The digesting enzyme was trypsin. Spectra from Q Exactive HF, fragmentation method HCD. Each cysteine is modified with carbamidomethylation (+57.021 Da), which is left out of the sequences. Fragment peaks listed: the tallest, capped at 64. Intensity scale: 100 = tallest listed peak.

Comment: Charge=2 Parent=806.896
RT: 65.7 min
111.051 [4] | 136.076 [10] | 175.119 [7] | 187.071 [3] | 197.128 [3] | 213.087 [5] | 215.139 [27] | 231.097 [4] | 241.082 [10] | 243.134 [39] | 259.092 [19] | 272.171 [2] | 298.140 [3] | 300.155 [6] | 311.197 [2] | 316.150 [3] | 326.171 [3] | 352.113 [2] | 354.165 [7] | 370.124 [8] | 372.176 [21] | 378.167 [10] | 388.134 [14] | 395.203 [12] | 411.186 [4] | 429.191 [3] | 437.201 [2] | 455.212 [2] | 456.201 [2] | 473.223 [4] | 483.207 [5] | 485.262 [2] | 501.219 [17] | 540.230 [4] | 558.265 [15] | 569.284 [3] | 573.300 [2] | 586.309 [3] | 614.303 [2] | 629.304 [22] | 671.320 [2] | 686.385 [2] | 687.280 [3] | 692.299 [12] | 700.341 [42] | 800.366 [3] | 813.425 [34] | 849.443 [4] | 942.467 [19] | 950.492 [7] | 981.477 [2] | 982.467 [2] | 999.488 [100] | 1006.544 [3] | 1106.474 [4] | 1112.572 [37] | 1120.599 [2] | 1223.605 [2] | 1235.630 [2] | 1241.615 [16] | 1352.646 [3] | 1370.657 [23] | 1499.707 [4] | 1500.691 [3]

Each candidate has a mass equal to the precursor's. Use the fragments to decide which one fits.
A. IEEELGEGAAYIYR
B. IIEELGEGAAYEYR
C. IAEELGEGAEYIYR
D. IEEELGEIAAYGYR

Select D (IEEELGEIAAYGYR).

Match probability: 99%
Matched peaks:
m/z 136.076: imm. Y
m/z 175.119: y1
m/z 187.071: internal GE
m/z 215.139: a2
m/z 231.097: internal EE-CO
m/z 241.082: internal EE-H2O
m/z 243.134: b2
m/z 259.092: internal EE
m/z 300.155: internal ELG
m/z 354.165: b3-H2O
m/z 370.124: internal EEE-H2O
m/z 372.176: b3
m/z 388.134: internal EEE
m/z 395.203: y3
m/z 473.223: a4
m/z 483.207: b4-H2O
m/z 501.219: b4
m/z 558.265: y4
m/z 586.309: a5
m/z 614.303: b5
m/z 629.304: y5
m/z 671.320: b6
m/z 700.341: y6
m/z 800.366: b7
m/z 813.425: y7
m/z 942.467: y8
m/z 981.477: y9-H2O
m/z 982.467: y9-NH3
m/z 999.488: y9
m/z 1112.572: y10
m/z 1223.605: y11-H2O
m/z 1241.615: y11
m/z 1352.646: y12-H2O
m/z 1370.657: y12
m/z 1499.707: y13
Likely interfering peptide: YSEDGLTYLSDVPR, 2+, precursor 807.88. Ions: y2 272.171, y5 573.300, y6 686.385, y7 849.443, y8 950.492, y10 1120.599, y11 1235.630